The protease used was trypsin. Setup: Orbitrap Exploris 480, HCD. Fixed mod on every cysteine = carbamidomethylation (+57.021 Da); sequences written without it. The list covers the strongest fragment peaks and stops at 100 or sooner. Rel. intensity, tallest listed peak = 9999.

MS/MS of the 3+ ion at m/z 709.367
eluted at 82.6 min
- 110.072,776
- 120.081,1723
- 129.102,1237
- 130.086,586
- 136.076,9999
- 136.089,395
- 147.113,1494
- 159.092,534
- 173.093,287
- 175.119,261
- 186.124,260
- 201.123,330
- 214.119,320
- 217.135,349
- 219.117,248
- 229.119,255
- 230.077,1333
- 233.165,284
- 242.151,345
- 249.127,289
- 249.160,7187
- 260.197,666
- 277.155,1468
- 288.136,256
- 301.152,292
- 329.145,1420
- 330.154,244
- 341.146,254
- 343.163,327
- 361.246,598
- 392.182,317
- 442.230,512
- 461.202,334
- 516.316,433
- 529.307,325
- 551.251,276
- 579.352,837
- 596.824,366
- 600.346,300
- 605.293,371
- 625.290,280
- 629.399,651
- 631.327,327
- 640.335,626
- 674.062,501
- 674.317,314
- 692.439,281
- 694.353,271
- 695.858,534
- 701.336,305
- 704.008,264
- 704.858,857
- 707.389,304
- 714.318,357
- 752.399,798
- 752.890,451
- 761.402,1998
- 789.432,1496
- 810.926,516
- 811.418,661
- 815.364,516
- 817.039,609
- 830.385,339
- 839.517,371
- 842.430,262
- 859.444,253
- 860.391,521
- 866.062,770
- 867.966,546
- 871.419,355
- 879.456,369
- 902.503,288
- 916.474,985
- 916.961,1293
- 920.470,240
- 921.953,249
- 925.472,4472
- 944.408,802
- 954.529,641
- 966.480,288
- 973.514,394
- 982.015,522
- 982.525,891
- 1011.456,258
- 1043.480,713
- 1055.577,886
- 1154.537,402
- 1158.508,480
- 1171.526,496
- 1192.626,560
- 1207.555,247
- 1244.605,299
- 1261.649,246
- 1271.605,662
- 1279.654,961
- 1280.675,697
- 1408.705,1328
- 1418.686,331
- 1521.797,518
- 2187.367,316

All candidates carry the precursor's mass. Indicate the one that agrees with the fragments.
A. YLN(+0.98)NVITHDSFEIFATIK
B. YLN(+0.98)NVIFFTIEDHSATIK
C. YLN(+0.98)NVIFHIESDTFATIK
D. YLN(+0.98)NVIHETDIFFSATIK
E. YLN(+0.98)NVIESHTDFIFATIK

The peptide is YLN(+0.98)NVIESHTDFIFATIK (E).

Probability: 98%
Fragment annotation: 110.072 [imm H], 120.081 [imm F], 129.102 [y1-H2O+], 130.086 [y1-NH3+], 136.076 [imm Y], 147.113 [y1+], 173.093 [int AT], 186.124 [int NV-CO], 201.123 [int LN(+0.98)-CO], 214.119 [int NV], 229.119 [int LN(+0.98)], 230.077 [int N(+0.98)N], 249.160 [a2+], 260.197 [y2+], 277.155 [b2+], 329.145 [int N(+0.98)NV], 343.163 [int LN(+0.98)N], 361.246 [y3+], 392.182 [b3+], 442.230 [int LN(+0.98)NV], 579.352 [y5+], 596.824 [y10++], 605.293 [b5+], 631.327 [y11-H2O++], 640.335 [y11++], 692.439 [y6+], 695.858 [y12-H2O++], 704.858 [y12++], 752.399 [y13-H2O++], 752.890 [y13-NH3++], 761.402 [y13++], 810.926 [y14++], 830.385 [b7-NH3+], 859.444 [y15-NH3++], 867.966 [y15++], 916.474 [y16-H2O++], 916.961 [y16-NH3++], 925.472 [y16++], 954.529 [y8+], 982.015 [y17++], 982.525 [y17++ isotope], 1055.577 [y9+], 1154.537 [b10-H2O+], 1192.626 [y10+], 1261.649 [y11-H2O+], 1279.654 [y11+], 1408.705 [y12+], 1521.797 [y13+]